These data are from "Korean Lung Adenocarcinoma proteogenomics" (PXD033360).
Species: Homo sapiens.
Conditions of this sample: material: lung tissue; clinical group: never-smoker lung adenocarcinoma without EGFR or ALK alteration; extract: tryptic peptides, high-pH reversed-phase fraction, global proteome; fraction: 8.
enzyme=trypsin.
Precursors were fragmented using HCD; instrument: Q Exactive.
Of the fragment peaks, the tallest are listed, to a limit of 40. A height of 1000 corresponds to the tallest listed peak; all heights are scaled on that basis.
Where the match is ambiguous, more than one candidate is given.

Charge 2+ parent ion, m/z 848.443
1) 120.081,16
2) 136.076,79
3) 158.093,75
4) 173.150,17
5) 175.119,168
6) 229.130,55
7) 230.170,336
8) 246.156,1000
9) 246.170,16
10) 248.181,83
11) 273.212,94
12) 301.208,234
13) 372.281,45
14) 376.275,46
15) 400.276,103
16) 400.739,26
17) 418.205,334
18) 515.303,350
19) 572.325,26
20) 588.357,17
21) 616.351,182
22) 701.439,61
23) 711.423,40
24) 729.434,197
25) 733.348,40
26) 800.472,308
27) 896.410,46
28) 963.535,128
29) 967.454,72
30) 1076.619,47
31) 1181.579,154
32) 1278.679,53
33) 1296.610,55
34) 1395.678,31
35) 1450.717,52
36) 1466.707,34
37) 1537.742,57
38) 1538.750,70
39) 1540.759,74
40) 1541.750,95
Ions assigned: 175.119 is y1 +R | 246.156 is y2 +A | 418.205 is y4 +GD | 733.348 is y7 +LSD | 896.410 is y8 +Y | 967.454 is y9 +A | 1181.579 is y11 +TL | 1296.610 is y12 +D | 1395.678 is y13 +V | 301.208 is b1 +[TMT6plex]-A | 400.276 is b2 +V | 515.303 is b3 +D | 616.351 is b4 +T | 729.434 is b5 +L | 800.472 is b6 +A | 963.535 is b7 +Y | 1076.619 is b8 +L | 1278.679 is b10 +SD | 1450.717 is b12 +GD | 158.093 is y1-NH3 | 229.130 is y2-NH3 | 711.423 is b5-H2O | 273.212 is a1 | 372.281 is a2 | 588.357 is a4 | 701.439 is a5 | 136.076 is imm. Y | 230.170 is whole tag
Peptide call: [TMT6plex]-AVDTLAYLSDGDAR (prob. 0.99)
Formula: C70[13C]4H119N18[15N]O26 | Theoretical neutral mass: 1694.8678 Da | Protein: ATPase WRNIP1 (WRNIP1, Q96S55) | Position in protein: 428-441 | Species: Homo sapiens | Neutral mass: 1694.871 Da